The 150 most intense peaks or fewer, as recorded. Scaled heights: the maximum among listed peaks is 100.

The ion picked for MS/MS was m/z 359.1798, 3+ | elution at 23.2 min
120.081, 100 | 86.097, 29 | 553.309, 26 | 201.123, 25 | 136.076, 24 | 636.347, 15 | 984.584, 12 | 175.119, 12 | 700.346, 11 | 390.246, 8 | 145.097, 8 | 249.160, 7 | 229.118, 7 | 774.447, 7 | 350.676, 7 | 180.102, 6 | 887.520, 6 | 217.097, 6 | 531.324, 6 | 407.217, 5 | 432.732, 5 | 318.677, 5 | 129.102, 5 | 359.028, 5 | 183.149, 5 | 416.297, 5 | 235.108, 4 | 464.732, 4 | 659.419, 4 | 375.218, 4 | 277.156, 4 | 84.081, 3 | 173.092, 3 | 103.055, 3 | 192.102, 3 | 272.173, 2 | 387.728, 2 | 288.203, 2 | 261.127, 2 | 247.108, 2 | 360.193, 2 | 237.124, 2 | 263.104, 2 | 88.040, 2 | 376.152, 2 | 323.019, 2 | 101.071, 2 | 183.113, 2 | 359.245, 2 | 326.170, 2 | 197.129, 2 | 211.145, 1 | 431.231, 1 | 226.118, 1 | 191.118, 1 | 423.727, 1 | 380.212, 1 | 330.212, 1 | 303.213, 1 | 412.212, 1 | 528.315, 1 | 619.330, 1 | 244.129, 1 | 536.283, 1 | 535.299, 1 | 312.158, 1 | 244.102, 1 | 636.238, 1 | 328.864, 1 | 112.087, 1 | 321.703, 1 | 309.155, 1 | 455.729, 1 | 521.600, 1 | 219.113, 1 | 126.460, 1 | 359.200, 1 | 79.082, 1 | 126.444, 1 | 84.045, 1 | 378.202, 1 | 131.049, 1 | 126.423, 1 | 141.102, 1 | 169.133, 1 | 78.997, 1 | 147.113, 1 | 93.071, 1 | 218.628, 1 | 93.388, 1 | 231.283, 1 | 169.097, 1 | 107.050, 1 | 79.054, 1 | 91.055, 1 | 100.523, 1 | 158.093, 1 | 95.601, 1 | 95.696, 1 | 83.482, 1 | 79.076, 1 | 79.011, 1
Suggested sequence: FDLM[+15.9949]YSKR
Confidence in the match: secure
PTMs: oxidation on M4 | Chemical formula: C48H74N12O14S | Precursor mass error: +0.7 ppm | Matched intensity: 68% | Bond coverage: 7 of 7 | Measured neutral mass: 1074.518 Da | Stretches of unproven order: none
Marked peaks: [(175.119, "y1"), (303.213, "y2"), (390.246, "y3"), (553.309, "y4"), (277.156, "y4++"), (700.346, "y5"), (350.676, "y5++"), (407.217, "y6++"), (464.732, "y7++"), (263.104, "b2"), (158.093, "y1-NH3"), (535.299, "y4-H2O"), (536.283, "y4-NH3"), (636.347, "y5-CH4SO"), (318.677, "y5-CH4SO++"), (375.218, "y6-CH4SO++"), (432.732, "y7-CH4SO++"), (455.729, "y7-H2O++"), (235.108, "a2"), (201.123, "int DL-CO"), (229.118, "int DL"), (261.127, "int LM[+15.9949]"), (376.152, "int DLM[+15.9949]"), (84.081, "imm K-NH3"), (86.097, "imm L/I"), (88.040, "imm D"), (112.087, "imm R-NH3"), (120.081, "imm F"), (136.076, "imm Y")]

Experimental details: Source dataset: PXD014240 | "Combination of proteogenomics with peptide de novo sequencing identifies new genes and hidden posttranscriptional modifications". The sample was sourced from Sordaria macrospora. Sample conditions: strain: R19027 (wild type); genotype: wild type; genome: PRJNA391581; material: mycelium; time: 7 days; medium: BMM liquid medium; method: trypsin digestion, pH 8. Digest: trypsin.